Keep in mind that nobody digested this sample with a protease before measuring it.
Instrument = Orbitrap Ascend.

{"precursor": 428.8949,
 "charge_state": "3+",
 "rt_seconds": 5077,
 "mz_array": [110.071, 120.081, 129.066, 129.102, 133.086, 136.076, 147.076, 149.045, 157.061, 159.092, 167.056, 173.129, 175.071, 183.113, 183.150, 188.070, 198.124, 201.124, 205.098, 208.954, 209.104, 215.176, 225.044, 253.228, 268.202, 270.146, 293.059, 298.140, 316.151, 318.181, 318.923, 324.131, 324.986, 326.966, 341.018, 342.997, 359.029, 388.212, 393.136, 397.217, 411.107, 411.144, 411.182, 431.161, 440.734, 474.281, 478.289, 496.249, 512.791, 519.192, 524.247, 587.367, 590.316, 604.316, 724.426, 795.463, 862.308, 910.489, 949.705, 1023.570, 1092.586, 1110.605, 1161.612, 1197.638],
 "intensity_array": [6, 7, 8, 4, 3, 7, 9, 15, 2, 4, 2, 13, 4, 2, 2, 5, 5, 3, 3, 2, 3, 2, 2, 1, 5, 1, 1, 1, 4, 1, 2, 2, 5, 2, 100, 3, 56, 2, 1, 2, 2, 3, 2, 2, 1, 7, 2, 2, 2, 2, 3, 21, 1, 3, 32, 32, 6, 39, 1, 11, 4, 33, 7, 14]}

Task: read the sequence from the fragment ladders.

The precursor ion (m/z 428.8949, charge 3+) has a neutral mass of 1283.663 Da.

Here is the y series, read from the C-terminus and starting from water plus a proton (19.018):
y1 205.098: +186.080 = W
y2 318.181: +113.083 = L/I
y3 474.281: +156.100 = R
y4 587.367: +113.086 = L/I
y5 724.426: +137.059 = H
y6 795.463: +71.037 = A
y7 910.489: +115.026 = D
y8 1023.570: +113.081 = L/I
y9 1110.605: +87.035 = S
y10 1197.638: +87.033 = S
Beyond the last y ion, up to the whole peptide (MH+): 87.03 = S

So the match is SSSLDAHIRLW, and its mass works out to 1283.662 Da. These steps cannot tell L from I.

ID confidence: 0.99
Fragment matches: y7 at 910.489; y9 at 1110.605; y5 at 724.426; y6 at 795.463; y4 at 587.367; y10 at 1197.638; internal-SL-CO at 173.129; y8 at 1023.570; a2 at 147.076; y3 at 474.281; imm H at 110.071; internal-SLD at 316.151; imm W at 159.092; y9-H2O at 1092.586; b2 at 175.071; internal-AH at 209.104; internal-SL at 201.124; y1 at 205.098; internal-SL-H2O at 183.113; internal-DAH at 324.131; internal-AHIR at 478.289; b2-H2O at 157.061; internal-SLD-H2O at 298.140; y2 at 318.181; y10-H2O^2+ at 590.316